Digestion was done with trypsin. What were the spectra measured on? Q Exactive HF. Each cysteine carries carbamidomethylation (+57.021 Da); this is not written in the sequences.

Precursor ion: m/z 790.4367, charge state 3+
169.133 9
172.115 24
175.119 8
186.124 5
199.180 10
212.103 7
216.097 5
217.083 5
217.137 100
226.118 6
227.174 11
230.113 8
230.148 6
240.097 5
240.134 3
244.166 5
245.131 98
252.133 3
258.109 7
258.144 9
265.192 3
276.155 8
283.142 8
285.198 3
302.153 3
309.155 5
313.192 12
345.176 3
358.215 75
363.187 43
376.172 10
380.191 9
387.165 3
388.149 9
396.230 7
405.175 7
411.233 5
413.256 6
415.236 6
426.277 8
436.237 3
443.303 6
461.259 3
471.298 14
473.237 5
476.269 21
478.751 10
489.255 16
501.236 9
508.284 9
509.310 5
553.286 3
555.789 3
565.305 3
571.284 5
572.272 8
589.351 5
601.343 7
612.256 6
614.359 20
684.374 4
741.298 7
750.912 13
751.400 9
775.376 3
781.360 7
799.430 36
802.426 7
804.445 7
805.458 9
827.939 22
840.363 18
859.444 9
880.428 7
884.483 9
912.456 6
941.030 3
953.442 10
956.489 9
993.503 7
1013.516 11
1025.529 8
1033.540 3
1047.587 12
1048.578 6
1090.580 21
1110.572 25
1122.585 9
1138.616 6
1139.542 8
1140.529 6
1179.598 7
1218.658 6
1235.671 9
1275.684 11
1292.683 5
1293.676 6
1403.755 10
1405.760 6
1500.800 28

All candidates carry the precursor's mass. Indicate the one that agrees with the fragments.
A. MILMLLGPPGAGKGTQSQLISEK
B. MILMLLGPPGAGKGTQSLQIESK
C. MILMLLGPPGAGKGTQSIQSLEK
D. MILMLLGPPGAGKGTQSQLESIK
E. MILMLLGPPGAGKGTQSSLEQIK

A, namely MILMLLGPPGAGKGTQSQLISEK.

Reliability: 99%
Peaks accounted for:
186.124	int. GK
199.180	int. IL-CO
212.103	int. TQ-H2O
216.097	int. QS
217.083	int. SE
217.137	a2
226.118	int. PGA
227.174	int. IL
230.113	int. TQ
245.131	b2
252.133	int. GPP
258.144	y2-H2O
276.155	y2
283.142	int. PGAG
309.155	int. GPPG
345.176	y3-H2O
358.215	b3
363.187	y3
380.191	int. PPGAG
411.233	int. PGAGK
415.236	int. MLLG
461.259	a4
471.298	int. ILML
476.269	y4
489.255	b4
508.284	int. PPGAGK
589.351	y5
750.912	y15++
799.430	y16++
804.445	y7
827.939	y17++
884.483	y18++
941.030	y19++
1033.540	y9
1047.587	b21++
1090.580	y10
1218.658	y11
1275.684	y12
1403.755	y14
1500.800	y15